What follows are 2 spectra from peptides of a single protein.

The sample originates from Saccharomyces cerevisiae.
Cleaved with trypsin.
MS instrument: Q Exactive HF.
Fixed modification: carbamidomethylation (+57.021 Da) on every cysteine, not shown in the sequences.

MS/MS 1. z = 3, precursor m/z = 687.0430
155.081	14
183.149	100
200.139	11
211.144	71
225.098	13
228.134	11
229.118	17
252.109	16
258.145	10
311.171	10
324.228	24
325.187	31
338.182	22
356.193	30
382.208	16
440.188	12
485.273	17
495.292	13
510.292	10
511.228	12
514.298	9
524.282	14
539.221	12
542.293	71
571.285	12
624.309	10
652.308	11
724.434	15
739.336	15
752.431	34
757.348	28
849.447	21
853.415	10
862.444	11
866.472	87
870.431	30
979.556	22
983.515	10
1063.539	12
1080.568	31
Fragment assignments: y3 (356.193); y5 (571.285); y7 (757.348); y8 (870.431); y9 (983.515); y10 (1080.568); b2 (258.145); b5 (485.273); b6 (542.293); b8 (752.431); b9 (866.472); b10 (979.556); y3-18 (338.182); y7-18 (739.336); y10-17 (1063.539); b6-18 (524.282); b7-18(2+) (311.171); b9-17 (849.447); a6 (514.298); a8 (724.434); int. GP (155.081); int. PI-28 (183.149); int. IN-28 (200.139); int. PI (211.144); int. HS (225.098); int. IN (228.134); int. NH (252.109); int. IPL (324.228); int. PIN (325.187); int. GPIN (382.208); int. TNHS (440.188); int. PLLAD (510.292)
Interpretation: KEGGLGPINIPLLADTNHSL
Estimated confidence: almost certain, 99%

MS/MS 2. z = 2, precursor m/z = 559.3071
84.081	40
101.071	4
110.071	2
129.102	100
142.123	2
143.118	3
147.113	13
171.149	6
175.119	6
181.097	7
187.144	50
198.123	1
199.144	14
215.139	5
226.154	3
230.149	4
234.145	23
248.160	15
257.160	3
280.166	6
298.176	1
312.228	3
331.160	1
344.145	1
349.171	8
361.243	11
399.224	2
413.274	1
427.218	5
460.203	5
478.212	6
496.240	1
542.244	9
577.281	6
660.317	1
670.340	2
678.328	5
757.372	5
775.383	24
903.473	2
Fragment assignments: y1 (147.113); y2 (234.145); y3 (349.171); y4 (478.212); y5 (577.281); y6 (678.328); y7 (775.383); y8 (903.473); b2 (215.139); y1-18 (129.102); y3-18 (331.160); y4-18 (460.203); y6-18 (660.317); y7-18 (757.372); a2 (187.144); int. PTV-18 (280.166); int. PTV (298.176); int. VED (344.145); int. PTVE (427.218); int. PTVED (542.244); immonium K-17 (84.081)
Interpretation: TIKPTVEDSK
Estimated confidence: almost certain, 99%

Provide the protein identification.
Peroxiredoxin TSA1 (TSA1, P34760).

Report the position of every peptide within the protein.
KEGGLGPINIPLLADTNHSL (89-108), TIKPTVEDSK (179-188).

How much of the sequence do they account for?
30/196 residues (15%).